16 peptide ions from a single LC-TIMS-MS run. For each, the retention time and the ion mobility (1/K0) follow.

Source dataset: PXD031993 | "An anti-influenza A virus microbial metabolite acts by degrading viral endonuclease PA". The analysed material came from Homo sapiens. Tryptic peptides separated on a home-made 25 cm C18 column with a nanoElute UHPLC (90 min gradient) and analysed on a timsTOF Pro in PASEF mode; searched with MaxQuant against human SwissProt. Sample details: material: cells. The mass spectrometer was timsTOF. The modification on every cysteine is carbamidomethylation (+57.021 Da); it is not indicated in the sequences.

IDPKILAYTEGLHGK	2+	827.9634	70.4	1.107
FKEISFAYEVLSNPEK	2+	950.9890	60.7	1.187
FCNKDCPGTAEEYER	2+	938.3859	13.1	1.119
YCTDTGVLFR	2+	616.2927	41.8	0.930
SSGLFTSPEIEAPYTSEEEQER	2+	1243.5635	57.0	1.275
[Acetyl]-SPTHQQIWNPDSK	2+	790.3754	17.6	1.022
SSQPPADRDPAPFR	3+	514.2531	17.1	0.786
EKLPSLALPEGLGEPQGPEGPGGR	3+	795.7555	58.9	0.935
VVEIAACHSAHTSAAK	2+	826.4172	8.5	1.146
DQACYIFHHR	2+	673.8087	18.3	0.977
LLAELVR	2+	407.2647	40.3	0.787
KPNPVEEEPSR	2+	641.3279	7.4	0.933
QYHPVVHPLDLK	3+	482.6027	27.8	0.823
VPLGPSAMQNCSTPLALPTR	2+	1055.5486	59.3	1.231
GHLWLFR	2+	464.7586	47.6	0.827
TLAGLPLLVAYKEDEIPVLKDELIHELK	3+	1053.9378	82.7	1.182